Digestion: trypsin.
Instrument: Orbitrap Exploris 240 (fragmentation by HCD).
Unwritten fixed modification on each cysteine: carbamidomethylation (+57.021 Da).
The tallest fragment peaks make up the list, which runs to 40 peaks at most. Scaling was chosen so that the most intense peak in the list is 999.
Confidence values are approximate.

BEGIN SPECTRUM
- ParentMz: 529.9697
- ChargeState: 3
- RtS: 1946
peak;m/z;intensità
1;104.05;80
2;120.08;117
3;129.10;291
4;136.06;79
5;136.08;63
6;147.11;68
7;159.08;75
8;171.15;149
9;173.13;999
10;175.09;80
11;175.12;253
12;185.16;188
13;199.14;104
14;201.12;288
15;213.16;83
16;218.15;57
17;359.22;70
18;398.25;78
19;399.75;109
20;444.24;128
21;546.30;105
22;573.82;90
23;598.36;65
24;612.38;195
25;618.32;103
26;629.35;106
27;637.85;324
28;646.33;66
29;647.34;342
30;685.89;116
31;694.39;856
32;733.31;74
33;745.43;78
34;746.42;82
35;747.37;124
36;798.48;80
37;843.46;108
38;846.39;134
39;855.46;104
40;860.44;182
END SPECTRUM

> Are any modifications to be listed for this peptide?
None to report.

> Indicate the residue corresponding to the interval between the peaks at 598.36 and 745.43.
Between the peaks lies a gap of 147.07, matching phenylalanine (F), for which the residue mass is 147.07.

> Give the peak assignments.
175.12 is y1+ +R | 546.30 is y4+ +NKE | 647.34 is y5+ +T | 746.42 is y6+ +V | 843.46 is y7+ +P | 573.82 is y9++ +RF | 637.85 is y10++ +Q | 694.39 is y11++ +I | 201.12 is b2+ +SL | 598.36 is b5+ +IQR | 745.43 is b6+ +F | 685.89 is y11-NH3++ | 173.13 is a2+ | 398.25 is int. IQR | 120.08 is immonium F

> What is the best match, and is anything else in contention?
SLIQRFPVTNKER 99%

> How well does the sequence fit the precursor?
Theoretical m/z 529.9704; mass error -1.3 ppm.

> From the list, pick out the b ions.
b2, b5 and b6.

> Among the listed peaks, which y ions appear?
y1, y4, y5, y6, y7, y9, y10 and y11.